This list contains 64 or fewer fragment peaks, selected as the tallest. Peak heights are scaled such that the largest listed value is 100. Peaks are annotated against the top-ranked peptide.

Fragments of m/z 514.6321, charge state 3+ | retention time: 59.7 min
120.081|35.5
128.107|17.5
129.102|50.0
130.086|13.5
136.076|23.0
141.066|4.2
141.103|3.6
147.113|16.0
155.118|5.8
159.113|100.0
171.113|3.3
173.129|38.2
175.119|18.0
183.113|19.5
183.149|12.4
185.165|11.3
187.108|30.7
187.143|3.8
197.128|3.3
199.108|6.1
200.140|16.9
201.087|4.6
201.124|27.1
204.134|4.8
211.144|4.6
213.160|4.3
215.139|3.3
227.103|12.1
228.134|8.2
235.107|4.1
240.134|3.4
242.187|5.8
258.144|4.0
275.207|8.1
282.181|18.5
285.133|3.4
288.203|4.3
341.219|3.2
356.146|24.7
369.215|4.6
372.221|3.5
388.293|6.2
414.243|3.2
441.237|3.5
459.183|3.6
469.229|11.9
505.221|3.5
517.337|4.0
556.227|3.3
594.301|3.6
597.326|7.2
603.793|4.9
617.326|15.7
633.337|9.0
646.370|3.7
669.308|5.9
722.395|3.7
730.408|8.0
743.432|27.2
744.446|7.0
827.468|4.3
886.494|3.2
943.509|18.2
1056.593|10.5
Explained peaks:
159.113 → a2
129.102 → y1-H2O
187.108 → b2
743.432 → y6
356.146 → internal PEE
943.509 → y8
147.113 → y1
130.086 → y1-NH3
469.229 → internal PEEL
1056.593 → y9
275.207 → y2
597.326 → internal PEELK
388.293 → y3
369.215 → b4-H2O
517.337 → y4
646.370 → y5
372.221 → y6++
886.494 → y7
Call: SVVTVIGE[Methyl]PEELKK (prob. 0.90)
Chemical formula: C69H120N16O23; Precursor mass error: +2.1 ppm; Cleavages seen: 10 of 13; Protein's organism: Treponema denticola; Measured neutral mass: 1540.874 Da; Stretches of unproven order: S1-V2, V3-V5

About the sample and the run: Sampled organism(s): Treponema denticola ATCC 35405. The sample: strain: ATCC 35405. Peptides were generated by digestion with trypsin. Spectra were acquired by HCD fragmentation; the instrument was Q Exactive.